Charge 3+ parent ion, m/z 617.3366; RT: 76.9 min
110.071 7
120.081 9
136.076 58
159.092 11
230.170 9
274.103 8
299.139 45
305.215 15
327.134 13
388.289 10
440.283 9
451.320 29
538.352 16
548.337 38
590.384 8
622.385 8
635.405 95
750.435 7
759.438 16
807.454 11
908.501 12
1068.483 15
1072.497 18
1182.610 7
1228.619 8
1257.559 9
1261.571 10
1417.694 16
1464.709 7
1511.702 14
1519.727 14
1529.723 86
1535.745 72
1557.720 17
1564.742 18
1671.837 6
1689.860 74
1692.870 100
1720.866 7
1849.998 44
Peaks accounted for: none
Best hit: none found

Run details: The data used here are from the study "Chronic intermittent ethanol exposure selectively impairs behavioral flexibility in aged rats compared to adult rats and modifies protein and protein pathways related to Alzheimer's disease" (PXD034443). The sample analysed here came from Rattus norvegicus. Experimental condition: material: hippocampus; time: aged (70 weeks old at start); tmt mix: ethanol gavage and water gavage rats; fraction: 14. Protease used: trypsin. Instrument: Q Exactive HF.